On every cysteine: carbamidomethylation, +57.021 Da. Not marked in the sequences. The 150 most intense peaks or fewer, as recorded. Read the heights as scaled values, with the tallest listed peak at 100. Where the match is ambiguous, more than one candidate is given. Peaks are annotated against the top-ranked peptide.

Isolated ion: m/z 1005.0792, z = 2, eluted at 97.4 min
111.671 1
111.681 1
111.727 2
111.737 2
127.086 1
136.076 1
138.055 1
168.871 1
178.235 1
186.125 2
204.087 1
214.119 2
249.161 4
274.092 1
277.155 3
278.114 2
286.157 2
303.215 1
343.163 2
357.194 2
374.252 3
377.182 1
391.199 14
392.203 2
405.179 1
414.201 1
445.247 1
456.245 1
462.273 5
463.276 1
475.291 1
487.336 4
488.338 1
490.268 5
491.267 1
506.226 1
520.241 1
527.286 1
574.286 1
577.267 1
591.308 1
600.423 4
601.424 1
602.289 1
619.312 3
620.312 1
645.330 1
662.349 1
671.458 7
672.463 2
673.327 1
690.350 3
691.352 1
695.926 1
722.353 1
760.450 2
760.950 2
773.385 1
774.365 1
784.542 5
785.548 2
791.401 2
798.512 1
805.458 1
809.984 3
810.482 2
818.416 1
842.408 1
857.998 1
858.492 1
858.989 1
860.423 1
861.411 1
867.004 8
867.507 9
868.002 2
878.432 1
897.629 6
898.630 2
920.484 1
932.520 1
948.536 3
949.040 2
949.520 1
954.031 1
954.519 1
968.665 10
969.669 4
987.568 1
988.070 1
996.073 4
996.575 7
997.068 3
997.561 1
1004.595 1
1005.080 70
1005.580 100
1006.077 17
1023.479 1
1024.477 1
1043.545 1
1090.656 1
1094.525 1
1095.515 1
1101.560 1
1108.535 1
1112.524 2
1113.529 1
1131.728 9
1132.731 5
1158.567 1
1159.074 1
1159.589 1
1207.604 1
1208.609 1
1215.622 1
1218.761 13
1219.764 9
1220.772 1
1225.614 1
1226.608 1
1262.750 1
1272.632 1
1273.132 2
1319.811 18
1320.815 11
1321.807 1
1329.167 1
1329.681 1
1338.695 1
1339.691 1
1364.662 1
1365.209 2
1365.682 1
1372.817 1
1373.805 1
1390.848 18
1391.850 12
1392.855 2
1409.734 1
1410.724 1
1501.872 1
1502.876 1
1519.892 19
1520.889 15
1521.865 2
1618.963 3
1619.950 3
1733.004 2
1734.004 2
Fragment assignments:
m/z 303.22: y2
m/z 374.25: y3
m/z 487.34: y4
m/z 600.42: y5
m/z 671.46: y6
m/z 784.54: y7
m/z 897.63: y8
m/z 968.67: y9
m/z 1131.73: y10
m/z 1218.76: y11
m/z 1319.81: y12
m/z 1390.85: y13
m/z 695.93: y13++
m/z 1519.89: y14
m/z 760.45: y14++
m/z 1618.96: y15
m/z 809.98: y15++
m/z 1733.00: y16
m/z 867.00: y16++
m/z 948.54: y17++
m/z 277.16: b2
m/z 391.20: b3
m/z 490.27: b4
m/z 619.31: b5
m/z 690.35: b6
m/z 791.40: b7
m/z 878.43: b8
m/z 1112.52: b10
m/z 1225.61: b11
m/z 1338.70: b12
m/z 1409.73: b13
m/z 1501.87: y14-H2O
m/z 858.00: y16-H2O++
m/z 858.49: y16-NH3++
m/z 602.29: b5-NH3
m/z 673.33: b6-NH3
m/z 773.39: b7-H2O
m/z 774.37: b7-NH3
m/z 860.42: b8-H2O
m/z 1023.48: b9-H2O
m/z 1094.53: b10-H2O
m/z 1207.60: b11-H2O
m/z 249.16: a2
m/z 462.27: a4
m/z 662.35: a6
m/z 996.07: precursor-H2O++
m/z 996.58: precursor-NH3++
m/z 1005.08: precursor++
m/z 186.13: int NV-CO
m/z 214.12: int NV
m/z 278.11: int YN
m/z 343.16: int NVE
m/z 377.18: int YNV
m/z 414.20: int NVEA
m/z 506.23: int YNVE
m/z 136.08: immonium Y
m/z 392.20: b3 isotope
m/z 463.28: a4 isotope
m/z 488.34: y4 isotope
m/z 491.27: b4 isotope
m/z 601.42: y5 isotope
m/z 620.31: b5 isotope
m/z 672.46: y6 isotope
m/z 691.35: b6 isotope
m/z 760.95: y14++ isotope
m/z 785.55: y7 isotope
m/z 810.48: y15++ isotope
m/z 858.99: y16-NH3++ isotope
m/z 867.51: y16++ isotope
m/z 868.00: y16++ 2nd isotope
m/z 898.63: y8 isotope
m/z 949.04: y17++ isotope
m/z 969.67: y9 isotope
m/z 997.07: precursor-NH3++ isotope
m/z 1005.58: precursor++ isotope
m/z 1006.08: precursor++ 2nd isotope
m/z 1024.48: b9-H2O isotope
m/z 1113.53: b10 isotope
m/z 1132.73: y10 isotope
m/z 1208.61: b11-H2O isotope
m/z 1219.76: y11 isotope
m/z 1220.77: y11 2nd isotope
m/z 1226.61: b11 isotope
m/z 1320.82: y12 isotope
m/z 1339.69: b12 isotope
m/z 1391.85: y13 isotope
m/z 1392.86: y13 2nd isotope
m/z 1502.88: y14-H2O isotope
m/z 1520.89: y14 isotope
m/z 1734.00: y16 isotope
Assignment: LYNVEATSYALLALLARK - 99%
Molecular formula: C93H153N23O26 | Monoisotopic mass: 2008.1357 Da | Precursor error: +4.0 ppm | Share of listed intensity explained: 89% | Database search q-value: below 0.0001 | Protein match: Complement C3 (C3, Q2UVX4) | Residues: 1226-1243 | Organism: Bos taurus | Measured neutral mass: 2008.144 Da | Order not fixed by the main ion series: R17-K18

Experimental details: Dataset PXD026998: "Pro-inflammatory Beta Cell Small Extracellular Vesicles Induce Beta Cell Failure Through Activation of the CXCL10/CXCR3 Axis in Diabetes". Sample organism: Mus musculus. Peptides were produced with trypsin as the protease. Measured on Orbitrap Fusion Lumos (HCD).